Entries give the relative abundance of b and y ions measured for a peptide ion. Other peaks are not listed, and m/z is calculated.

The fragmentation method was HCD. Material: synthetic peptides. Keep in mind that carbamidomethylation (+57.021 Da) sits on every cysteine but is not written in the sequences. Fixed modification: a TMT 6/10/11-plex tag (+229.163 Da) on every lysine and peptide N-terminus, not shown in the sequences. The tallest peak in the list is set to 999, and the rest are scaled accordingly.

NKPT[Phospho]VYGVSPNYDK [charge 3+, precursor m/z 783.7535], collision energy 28
-----
351.239: 490 = b2²⁺
376.276: 719 = y1
433.234: 559 = y5²⁺
476.750: 270 = y6²⁺
490.273: 50 = b4²⁺
491.303: 360 = y2
621.338: 260 = b6²⁺
649.849: 190 = b7²⁺
654.366: 150 = y3
699.383: 420 = b8²⁺
701.471: 150 = b2
742.899: 120 = b9²⁺
768.409: 310 = y4
848.447: 110 = b11²⁺
865.462: 999 = y5
952.494: 500 = y6
987.492: 120 = b13²⁺
1051.562: 110 = y7
1108.584: 270 = y8
1271.647: 180 = y9
1370.715: 140 = y10
-----

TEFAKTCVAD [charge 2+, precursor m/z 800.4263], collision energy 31
-----
331.218: 150 = b1
460.260: 260 = b2
518.316: 200 = b5²⁺
568.839: 180 = b6²⁺
607.329: 110 = b3
648.855: 749 = b7²⁺
678.366: 110 = b4
698.389: 829 = b8²⁺
733.908: 999 = b9²⁺
922.487: 90 = y6
993.524: 110 = y7
1035.624: 30 = b5
1136.672: 30 = b6
1140.592: 140 = y8
1269.635: 90 = y9
-----

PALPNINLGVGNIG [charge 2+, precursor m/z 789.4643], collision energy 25
-----
189.123: 187 = y2
303.166: 94 = y3
360.188: 156 = y4
398.260: 125 = b2
459.256: 62 = y5
511.344: 937 = b3
516.278: 219 = y6
629.362: 125 = y7
722.440: 219 = b5
835.524: 624 = b6
949.567: 655 = b7
1062.651: 999 = b8
1067.584: 62 = y11
1119.672: 468 = b9
1218.741: 593 = b10
1275.762: 187 = b11
1389.805: 94 = b12
-----

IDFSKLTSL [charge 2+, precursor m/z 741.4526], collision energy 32
-----
219.134: 40 = y2
343.254: 519 = b1
458.281: 939 = b2
525.323: 360 = b5²⁺
581.865: 849 = b6²⁺
605.350: 120 = b3
632.389: 999 = b7²⁺
675.905: 739 = b8²⁺
692.382: 80 = b4
790.524: 80 = y5
877.556: 140 = y6
1024.624: 569 = y7
1139.651: 460 = y8
-----

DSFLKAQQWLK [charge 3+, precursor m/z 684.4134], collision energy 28
-----
345.197: 440 = b1
376.276: 809 = y1
432.229: 170 = b2
489.360: 639 = y2
525.323: 549 = b5²⁺
560.842: 430 = b6²⁺
579.298: 260 = b3
624.871: 809 = b7²⁺
675.439: 689 = y3
680.429: 230 = y7²⁺
688.901: 999 = b8²⁺
692.382: 230 = b4
736.971: 160 = y8²⁺
781.940: 529 = b9²⁺
803.498: 410 = y4
810.505: 170 = y9²⁺
838.482: 410 = b10²⁺
854.022: 569 = y10²⁺
931.556: 270 = y5
1002.593: 370 = y6
1049.640: 80 = b5
1120.677: 60 = b6
1248.735: 80 = b7
1359.851: 30 = y7
1376.794: 70 = b8
1562.873: 20 = b9
-----

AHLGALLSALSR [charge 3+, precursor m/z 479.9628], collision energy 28
-----
175.119: 30 = y1
219.637: 50 = b2²⁺
262.151: 30 = y2
276.179: 60 = b3²⁺
301.207: 20 = b1
304.690: 410 = b4²⁺
323.698: 20 = y6²⁺
340.208: 999 = b5²⁺
375.235: 60 = y3
396.750: 519 = b6²⁺
438.266: 300 = b2
446.272: 150 = y4
453.292: 100 = b7²⁺
496.808: 40 = b8²⁺
533.304: 619 = y5
551.350: 30 = b3
608.372: 30 = b4
646.388: 360 = y6
679.409: 130 = b5
759.472: 90 = y7
792.493: 60 = b6
830.509: 50 = y8
887.531: 90 = y9
-----

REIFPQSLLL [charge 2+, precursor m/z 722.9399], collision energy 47
-----
132.102: 60 = y1
245.186: 130 = y2
358.270: 10 = y3
386.271: 260 = b1
436.763: 779 = b5²⁺
500.793: 999 = b6²⁺
515.314: 300 = b2
544.309: 200 = b7²⁺
600.851: 10 = b8²⁺
628.398: 200 = b3
775.466: 430 = b4
872.519: 60 = b5
1000.578: 100 = b6
1059.609: 360 = y9
1087.610: 90 = b7
-----

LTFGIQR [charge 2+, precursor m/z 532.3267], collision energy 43
-----
175.119: 859 = y1
303.178: 70 = y2
343.254: 340 = b1
416.262: 20 = y3
444.302: 310 = b2
473.283: 90 = y4
591.370: 220 = b3
620.352: 90 = y5
648.392: 999 = b4
721.399: 210 = y6
761.476: 170 = b5
-----

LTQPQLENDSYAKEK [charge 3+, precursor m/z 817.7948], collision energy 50
-----
343.254: 999 = b1
376.276: 350 = y1
431.792: 20 = y3²⁺
444.302: 739 = b2
467.310: 10 = y4²⁺
505.318: 210 = y2
572.361: 799 = b3
592.358: 40 = y6²⁺
669.413: 30 = b4
797.472: 150 = b5
862.576: 50 = y3
910.556: 20 = b6
933.613: 50 = y4
1096.677: 10 = y5
1183.709: 20 = y6
1268.668: 10 = b9
-----

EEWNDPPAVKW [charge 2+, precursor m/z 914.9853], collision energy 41
-----
359.213: 420 = b1
488.255: 619 = b2
562.355: 400 = y2
661.423: 140 = y3
674.335: 200 = b3
732.461: 100 = y4
788.378: 240 = b4
829.513: 350 = y5
903.405: 999 = b5
926.566: 569 = y6
1000.457: 40 = b6
1168.547: 30 = b8
-----

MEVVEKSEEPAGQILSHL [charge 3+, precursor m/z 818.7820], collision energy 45
-----
132.102: 30 = y1
269.161: 819 = y2
356.193: 270 = y3
361.211: 390 = b1
469.277: 80 = y4
490.253: 899 = b2
587.849: 320 = b6²⁺
589.322: 649 = b3
631.365: 200 = b7²⁺
688.390: 410 = b4
695.886: 599 = b8²⁺
760.408: 999 = b9²⁺
808.934: 230 = b10²⁺
817.433: 320 = b5
844.453: 190 = b11²⁺
872.963: 250 = b12²⁺
936.992: 100 = b13²⁺
1174.691: 40 = b6
-----

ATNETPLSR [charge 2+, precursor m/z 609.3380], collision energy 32
-----
175.119: 539 = y1
262.151: 50 = y2
301.207: 270 = b1
402.255: 120 = b2
472.288: 200 = y4
516.298: 150 = b3
573.336: 589 = y5
645.341: 709 = b4
702.378: 240 = y6
746.388: 999 = b5
816.421: 210 = y7
843.441: 50 = b6
917.469: 519 = y8
956.525: 320 = b7
1043.557: 360 = b8
-----

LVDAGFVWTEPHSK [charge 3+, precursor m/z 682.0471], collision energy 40
-----
300.687: 370 = y3²⁺
343.254: 220 = b1
349.213: 160 = y4²⁺
376.276: 270 = y1
442.323: 140 = b2
463.308: 999 = y2
557.350: 460 = b3
600.367: 330 = y3
628.387: 180 = b4
685.408: 809 = b5
697.419: 599 = y4
826.462: 40 = y5
832.477: 849 = b6
927.510: 60 = y6
931.545: 390 = b7
1113.589: 30 = y7
1117.624: 20 = b8
1218.672: 10 = b9
-----